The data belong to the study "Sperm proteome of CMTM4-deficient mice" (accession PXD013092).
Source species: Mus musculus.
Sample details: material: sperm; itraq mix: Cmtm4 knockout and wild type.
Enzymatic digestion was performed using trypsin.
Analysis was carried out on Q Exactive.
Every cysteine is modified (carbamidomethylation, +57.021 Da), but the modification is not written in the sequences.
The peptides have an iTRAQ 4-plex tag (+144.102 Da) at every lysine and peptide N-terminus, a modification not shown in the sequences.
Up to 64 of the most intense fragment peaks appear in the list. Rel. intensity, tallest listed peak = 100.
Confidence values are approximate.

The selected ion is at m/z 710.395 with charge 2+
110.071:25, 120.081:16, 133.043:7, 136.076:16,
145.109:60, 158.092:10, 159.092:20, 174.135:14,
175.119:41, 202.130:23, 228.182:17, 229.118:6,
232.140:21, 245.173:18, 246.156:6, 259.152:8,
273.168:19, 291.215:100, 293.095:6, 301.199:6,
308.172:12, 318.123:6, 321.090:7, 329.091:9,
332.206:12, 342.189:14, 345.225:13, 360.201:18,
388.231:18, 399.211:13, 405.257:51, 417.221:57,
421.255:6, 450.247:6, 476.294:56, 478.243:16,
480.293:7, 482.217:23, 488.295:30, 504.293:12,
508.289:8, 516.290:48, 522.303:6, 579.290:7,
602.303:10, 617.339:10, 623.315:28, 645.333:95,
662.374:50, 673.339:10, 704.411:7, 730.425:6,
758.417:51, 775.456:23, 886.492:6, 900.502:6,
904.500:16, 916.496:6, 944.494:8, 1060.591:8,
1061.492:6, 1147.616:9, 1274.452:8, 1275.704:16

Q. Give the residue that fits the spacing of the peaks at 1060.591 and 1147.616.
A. The spacing comes out at 87.025. That corresponds to serine (S), residue mass 87.032.

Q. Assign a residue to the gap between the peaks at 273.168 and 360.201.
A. For a gap of 87.033, the match is serine (S), with residue mass 87.032.

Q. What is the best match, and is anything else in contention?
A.
#1 GASGVELWANK	0.99

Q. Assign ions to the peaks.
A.
m/z 145.109: intact tag
m/z 159.092: immonium W
m/z 174.135: a1
m/z 202.130: b1
m/z 229.118: int VE
m/z 245.173: a2
m/z 273.168: b2
m/z 291.215: y1
m/z 332.206: a3
m/z 342.189: b3-H2O
m/z 360.201: b3
m/z 388.231: y5^2+
m/z 399.211: b4-H2O
m/z 405.257: y2
m/z 417.221: b4
m/z 476.294: y3
m/z 488.295: a5
m/z 516.290: b5
m/z 617.339: a6
m/z 645.333: b6
m/z 662.374: y4
m/z 730.425: a7
m/z 758.417: b7
m/z 775.456: y5
m/z 886.492: y6-H2O
m/z 904.500: y6
m/z 916.496: a8
m/z 944.494: b8
m/z 1060.591: y8
m/z 1147.616: y9

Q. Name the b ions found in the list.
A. b1, b2, b3, b4, b5, b6, b7 and b8.